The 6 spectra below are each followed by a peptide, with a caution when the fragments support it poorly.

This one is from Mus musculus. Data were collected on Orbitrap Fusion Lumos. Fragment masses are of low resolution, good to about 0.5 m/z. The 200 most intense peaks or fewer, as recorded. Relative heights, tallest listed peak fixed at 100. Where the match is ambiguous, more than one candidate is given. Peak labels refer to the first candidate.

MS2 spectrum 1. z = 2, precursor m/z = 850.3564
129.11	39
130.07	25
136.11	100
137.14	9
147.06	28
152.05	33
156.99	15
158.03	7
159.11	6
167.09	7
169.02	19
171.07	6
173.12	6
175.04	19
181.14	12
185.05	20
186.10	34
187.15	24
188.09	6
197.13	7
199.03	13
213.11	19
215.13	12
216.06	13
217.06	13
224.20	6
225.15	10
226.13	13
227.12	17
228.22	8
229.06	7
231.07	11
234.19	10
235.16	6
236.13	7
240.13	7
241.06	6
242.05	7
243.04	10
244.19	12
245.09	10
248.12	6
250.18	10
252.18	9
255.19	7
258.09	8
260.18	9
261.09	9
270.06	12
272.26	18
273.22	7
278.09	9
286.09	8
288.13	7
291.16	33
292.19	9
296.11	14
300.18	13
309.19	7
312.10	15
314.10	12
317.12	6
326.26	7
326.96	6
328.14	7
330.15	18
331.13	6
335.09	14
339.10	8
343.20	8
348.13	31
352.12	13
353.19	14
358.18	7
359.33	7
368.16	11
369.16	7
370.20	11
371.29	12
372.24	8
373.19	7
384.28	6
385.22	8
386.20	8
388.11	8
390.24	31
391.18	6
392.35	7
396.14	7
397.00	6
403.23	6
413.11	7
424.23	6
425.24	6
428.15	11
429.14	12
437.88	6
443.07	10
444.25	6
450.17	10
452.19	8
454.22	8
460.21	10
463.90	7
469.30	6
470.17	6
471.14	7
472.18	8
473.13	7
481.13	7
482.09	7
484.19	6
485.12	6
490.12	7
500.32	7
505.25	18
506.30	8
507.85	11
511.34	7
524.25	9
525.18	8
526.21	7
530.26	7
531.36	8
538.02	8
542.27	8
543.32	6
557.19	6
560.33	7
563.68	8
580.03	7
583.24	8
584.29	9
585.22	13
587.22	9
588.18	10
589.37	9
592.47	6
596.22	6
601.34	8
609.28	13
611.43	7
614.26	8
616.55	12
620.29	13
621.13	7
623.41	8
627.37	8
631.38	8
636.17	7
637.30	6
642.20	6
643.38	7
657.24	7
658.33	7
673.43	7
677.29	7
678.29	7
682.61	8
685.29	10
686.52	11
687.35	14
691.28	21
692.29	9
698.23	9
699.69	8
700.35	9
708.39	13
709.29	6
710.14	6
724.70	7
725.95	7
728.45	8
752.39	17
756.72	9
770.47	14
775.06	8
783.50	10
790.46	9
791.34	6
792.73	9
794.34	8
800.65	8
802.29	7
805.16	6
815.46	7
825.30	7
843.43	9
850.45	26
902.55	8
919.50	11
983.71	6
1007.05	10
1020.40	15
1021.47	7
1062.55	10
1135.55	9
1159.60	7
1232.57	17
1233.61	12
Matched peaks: 129.11 y1-H2O, 147.06 y1, 169.02 b2-NH3, 186.10 b2, 217.06 y2-NH3, 234.19 y2, 270.06 b3-NH3, 291.16 y3, 370.20 b4-H3PO4, 390.24 y4, 391.18 y4 M+1, 450.17 b4-H2O, 505.25 y5, 506.30 y5 M+1, 620.29 y6, 621.13 y6 M+1, 691.28 y7, 692.29 y7 M+1, 790.46 y8, 919.50 y9, 1020.40 y10, 1021.47 y10 M+1, 1135.55 y11, 1232.57 y12, 1233.61 y12 M+1
Top hit: GQTT(+79.97)PDTEVADDVGSK, good; else GQT(+79.97)TPDTEVADDVGSK, speculative
Cleavages seen: 13 of 15; Order taken from the database: G1-Q2, T3-T4

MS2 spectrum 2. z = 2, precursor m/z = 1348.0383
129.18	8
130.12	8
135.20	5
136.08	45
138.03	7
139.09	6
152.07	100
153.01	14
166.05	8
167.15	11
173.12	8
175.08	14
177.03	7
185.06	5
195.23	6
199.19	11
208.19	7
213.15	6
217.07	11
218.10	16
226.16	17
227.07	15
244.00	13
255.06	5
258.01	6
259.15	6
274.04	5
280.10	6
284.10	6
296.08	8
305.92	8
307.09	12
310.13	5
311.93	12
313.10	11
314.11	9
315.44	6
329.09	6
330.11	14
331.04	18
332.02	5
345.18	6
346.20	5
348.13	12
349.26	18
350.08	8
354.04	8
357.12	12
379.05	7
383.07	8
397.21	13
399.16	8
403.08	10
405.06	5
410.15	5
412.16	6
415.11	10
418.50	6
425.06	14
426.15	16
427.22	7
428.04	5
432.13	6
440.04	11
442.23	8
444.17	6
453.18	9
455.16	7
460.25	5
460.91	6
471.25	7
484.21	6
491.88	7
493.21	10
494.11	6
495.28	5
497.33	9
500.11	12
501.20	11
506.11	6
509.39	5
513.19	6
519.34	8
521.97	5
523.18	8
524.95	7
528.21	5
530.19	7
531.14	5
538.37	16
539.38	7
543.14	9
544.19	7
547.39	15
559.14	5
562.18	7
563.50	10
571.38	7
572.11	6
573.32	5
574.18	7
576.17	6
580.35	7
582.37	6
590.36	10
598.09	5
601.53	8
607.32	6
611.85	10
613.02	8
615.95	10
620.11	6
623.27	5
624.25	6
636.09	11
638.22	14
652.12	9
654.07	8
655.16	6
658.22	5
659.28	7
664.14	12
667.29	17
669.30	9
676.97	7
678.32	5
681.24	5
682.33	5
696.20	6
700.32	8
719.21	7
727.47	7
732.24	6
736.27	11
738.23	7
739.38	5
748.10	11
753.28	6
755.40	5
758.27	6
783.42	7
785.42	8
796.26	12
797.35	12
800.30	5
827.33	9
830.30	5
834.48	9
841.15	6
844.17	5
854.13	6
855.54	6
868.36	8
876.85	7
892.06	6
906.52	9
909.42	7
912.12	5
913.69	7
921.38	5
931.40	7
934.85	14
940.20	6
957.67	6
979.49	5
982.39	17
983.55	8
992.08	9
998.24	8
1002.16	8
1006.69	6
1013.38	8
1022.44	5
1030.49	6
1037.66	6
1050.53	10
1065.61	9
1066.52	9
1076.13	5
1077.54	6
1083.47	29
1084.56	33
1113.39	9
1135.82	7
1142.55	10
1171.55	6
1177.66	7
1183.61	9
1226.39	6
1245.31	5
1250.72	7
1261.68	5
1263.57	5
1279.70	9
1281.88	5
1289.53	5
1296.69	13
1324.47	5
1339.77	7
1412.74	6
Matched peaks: none
Top hit: unknown

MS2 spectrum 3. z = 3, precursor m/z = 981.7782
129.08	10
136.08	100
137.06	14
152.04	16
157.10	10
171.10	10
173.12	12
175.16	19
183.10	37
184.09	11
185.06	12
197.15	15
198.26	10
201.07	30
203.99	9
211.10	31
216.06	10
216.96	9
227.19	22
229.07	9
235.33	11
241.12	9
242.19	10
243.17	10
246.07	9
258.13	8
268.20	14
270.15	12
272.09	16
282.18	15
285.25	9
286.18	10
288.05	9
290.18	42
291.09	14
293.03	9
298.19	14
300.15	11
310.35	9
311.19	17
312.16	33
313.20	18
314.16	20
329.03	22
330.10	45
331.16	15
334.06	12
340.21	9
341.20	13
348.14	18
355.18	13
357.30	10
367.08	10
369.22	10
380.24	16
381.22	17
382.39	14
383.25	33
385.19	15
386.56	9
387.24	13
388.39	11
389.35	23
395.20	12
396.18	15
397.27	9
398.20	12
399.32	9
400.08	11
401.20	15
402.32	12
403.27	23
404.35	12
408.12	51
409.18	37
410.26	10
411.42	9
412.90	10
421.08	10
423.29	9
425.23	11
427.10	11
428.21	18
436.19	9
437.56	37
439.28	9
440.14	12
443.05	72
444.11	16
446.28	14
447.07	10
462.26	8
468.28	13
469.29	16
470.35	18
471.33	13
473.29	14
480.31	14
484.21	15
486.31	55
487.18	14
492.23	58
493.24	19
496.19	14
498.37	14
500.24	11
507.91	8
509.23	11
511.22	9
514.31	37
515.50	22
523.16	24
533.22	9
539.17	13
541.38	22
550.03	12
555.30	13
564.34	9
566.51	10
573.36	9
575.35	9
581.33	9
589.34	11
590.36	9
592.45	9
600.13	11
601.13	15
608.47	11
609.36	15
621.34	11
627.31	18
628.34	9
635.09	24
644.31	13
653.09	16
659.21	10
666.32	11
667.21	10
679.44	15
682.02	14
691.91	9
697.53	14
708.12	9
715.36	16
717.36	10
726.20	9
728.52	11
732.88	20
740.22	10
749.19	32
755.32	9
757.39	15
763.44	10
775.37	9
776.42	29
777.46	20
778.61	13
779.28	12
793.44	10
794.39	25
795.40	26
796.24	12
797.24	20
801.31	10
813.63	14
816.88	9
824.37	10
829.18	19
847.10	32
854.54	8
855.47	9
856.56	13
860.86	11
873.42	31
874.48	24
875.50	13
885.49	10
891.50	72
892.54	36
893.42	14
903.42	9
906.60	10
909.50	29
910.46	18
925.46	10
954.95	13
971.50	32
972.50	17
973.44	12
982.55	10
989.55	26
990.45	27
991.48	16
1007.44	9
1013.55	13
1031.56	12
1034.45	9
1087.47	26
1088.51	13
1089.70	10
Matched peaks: 183.10 b2-H2O, 201.07 b2, 312.16 b3-H2O, 314.16 y2, 330.10 b3, 383.25 b4-H2O or y3-H2O, 401.20 y3 or b4, 498.37 y4, 514.31 b5, 627.31 b6, 628.34 b6 M+1, 795.40 y7-H3PO4, 990.45 y8, 991.48 y8 M+1, 1087.47 y9
Top hit: EAEALLQSMGLTTDSPIVPPPMS(+79.97)PSS(+79.97)K, tentative; else EAEALLQSMGLTTDSPIVPPPMSPS(+79.97)S(+79.97)K, speculative; else EAEALLQSMGLTTDSPIVPPPMS(+79.97)PS(+79.97)SK, speculative

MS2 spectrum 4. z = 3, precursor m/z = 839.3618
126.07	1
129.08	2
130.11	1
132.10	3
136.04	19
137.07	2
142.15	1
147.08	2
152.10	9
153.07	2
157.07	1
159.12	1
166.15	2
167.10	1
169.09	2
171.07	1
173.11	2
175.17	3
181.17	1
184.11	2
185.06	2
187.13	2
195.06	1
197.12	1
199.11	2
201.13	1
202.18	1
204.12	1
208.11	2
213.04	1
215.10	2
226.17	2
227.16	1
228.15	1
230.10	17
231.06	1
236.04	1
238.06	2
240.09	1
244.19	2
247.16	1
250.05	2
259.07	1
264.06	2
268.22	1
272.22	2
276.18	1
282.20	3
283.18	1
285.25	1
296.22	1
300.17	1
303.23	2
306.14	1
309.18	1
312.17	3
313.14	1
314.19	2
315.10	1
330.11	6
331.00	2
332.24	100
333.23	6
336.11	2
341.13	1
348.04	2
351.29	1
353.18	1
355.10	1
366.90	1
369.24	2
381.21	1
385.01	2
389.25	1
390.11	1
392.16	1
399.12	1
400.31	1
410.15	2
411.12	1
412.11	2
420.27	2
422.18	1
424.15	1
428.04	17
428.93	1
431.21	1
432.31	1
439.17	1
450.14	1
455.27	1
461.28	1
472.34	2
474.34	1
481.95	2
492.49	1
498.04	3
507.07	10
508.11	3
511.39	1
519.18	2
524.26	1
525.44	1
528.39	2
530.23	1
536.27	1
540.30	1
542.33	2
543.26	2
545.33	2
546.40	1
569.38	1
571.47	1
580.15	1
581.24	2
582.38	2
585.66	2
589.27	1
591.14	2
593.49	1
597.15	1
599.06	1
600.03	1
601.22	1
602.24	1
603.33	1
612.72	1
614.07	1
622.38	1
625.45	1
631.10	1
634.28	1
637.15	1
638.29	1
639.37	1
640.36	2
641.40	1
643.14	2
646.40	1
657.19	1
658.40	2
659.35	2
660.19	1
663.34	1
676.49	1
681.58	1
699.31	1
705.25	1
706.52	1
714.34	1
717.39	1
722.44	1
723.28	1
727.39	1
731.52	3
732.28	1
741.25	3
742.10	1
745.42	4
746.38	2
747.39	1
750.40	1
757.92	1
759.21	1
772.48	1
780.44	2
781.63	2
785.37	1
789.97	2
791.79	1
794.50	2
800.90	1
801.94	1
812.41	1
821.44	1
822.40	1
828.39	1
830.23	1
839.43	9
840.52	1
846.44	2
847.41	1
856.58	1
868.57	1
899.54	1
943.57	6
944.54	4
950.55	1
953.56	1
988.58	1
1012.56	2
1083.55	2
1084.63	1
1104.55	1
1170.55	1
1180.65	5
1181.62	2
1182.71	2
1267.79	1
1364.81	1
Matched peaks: 152.10 y3 2+, 175.17 y1, 507.07 y10-H3PO4 2+, 542.33 y11-H3PO4 2+, 545.33 y5, 546.40 y5 M+1, 658.40 y6, 731.52 y15-H3PO4 2+, 745.42 y7, 746.38 y7 M+1, 943.57 y9, 944.54 y9 M+1, 1012.56 y10-H3PO4, 1083.55 y11-H3PO4, 1084.63 y11-H3PO4 M+1, 1180.65 y12-H3PO4
Top hit: AAPTTSSSSS(+79.97)PPSPAS(+79.97)PTSLNQGAR, speculative; else AAPTT(+79.97)SSSSSPPSPAS(+79.97)PTSLNQGAR, speculative; else AAPTTS(+79.97)SSSSPPSPAS(+79.97)PTSLNQGAR, speculative; else AAPTTSS(+79.97)SSSPPSPAS(+79.97)PTSLNQGAR, speculative

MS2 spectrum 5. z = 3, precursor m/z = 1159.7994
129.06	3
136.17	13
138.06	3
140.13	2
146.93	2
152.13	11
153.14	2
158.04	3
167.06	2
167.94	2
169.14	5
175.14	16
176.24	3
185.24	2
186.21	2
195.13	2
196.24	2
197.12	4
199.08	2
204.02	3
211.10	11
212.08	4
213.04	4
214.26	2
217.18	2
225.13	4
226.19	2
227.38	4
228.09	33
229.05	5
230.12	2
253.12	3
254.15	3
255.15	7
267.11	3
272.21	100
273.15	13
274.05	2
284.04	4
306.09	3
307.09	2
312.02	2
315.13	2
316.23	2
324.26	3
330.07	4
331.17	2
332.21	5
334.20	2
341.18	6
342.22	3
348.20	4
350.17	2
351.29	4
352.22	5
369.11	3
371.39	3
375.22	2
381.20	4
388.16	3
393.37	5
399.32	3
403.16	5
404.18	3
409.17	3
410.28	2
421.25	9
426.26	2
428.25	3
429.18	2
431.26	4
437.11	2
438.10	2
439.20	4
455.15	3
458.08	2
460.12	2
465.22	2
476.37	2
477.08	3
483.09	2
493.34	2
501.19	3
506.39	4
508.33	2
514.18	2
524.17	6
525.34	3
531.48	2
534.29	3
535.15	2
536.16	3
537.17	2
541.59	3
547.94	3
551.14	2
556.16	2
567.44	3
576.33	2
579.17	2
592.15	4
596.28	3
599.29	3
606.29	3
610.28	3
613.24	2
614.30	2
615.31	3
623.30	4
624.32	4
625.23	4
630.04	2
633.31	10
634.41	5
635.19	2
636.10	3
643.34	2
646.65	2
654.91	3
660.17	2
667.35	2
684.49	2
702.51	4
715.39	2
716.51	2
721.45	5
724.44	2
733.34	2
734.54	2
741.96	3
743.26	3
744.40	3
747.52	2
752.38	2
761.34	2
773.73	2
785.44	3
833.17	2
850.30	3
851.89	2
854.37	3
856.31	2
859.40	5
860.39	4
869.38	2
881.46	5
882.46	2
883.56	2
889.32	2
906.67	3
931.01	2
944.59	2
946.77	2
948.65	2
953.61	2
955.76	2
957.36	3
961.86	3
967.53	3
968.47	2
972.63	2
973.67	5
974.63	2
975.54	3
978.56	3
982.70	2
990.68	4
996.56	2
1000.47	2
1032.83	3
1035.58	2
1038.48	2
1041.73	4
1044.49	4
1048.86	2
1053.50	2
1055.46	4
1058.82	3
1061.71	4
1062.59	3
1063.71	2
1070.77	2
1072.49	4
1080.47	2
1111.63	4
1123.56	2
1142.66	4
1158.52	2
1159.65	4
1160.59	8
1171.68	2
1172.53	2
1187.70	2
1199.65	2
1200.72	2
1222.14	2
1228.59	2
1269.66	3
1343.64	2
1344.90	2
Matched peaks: none
Top hit: no peptide assigned

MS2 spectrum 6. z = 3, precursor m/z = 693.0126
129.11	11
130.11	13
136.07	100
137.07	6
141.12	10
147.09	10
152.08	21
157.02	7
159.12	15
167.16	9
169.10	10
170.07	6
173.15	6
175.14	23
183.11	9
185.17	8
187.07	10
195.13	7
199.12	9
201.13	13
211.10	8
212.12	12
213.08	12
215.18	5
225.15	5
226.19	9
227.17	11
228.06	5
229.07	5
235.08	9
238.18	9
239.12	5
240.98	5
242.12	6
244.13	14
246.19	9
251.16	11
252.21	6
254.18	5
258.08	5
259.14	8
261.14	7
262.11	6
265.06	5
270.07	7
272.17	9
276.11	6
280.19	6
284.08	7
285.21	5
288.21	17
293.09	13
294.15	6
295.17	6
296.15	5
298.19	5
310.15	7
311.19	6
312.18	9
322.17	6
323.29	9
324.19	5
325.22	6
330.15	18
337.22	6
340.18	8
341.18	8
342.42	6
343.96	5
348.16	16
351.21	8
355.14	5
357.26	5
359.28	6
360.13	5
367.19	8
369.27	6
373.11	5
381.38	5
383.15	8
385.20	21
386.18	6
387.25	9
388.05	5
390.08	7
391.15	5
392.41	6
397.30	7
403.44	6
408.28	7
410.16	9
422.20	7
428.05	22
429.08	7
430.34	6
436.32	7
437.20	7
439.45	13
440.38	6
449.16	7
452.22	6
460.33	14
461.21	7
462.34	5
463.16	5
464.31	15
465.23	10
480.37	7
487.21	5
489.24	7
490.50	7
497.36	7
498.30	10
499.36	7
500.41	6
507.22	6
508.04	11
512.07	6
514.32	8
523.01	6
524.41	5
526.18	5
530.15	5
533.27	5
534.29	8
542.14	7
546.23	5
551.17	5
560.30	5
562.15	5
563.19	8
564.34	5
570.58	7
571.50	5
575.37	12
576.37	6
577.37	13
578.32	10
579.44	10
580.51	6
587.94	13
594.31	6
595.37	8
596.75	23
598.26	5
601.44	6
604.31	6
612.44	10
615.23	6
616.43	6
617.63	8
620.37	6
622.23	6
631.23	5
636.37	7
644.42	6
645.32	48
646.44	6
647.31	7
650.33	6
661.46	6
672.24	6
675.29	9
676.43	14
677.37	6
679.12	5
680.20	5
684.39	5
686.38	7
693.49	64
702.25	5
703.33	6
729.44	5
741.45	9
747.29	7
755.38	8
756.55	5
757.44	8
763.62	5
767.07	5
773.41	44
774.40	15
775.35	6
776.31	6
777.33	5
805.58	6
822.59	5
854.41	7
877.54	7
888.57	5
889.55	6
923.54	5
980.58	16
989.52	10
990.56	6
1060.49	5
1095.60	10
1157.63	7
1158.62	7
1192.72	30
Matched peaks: 141.12 b2-H2O, 159.12 b2, 175.14 y1, 238.18 b3-H2O, 288.21 y5 2+, 351.21 b4-H2O, 369.27 b4, 387.25 y7 2+, 460.33 y4, 464.31 b5-H2O, 575.37 y5, 576.37 y5 M+1, 577.37 b6-H2O, 595.37 b6 or b12 2+, 676.43 y6, 677.37 y6 M+1, 773.41 y7, 774.40 y7 M+1, 888.57 y8, 989.52 y9, 1157.63 y11, 1158.62 y11 M+1
Top hit: ASPLLLSS(+79.97)APATDPTDAITR, speculative; else AS(+79.97)PLLLSSAPATDPTDAITR, speculative; else ASPLLLS(+79.97)SAPATDPTDAITR, speculative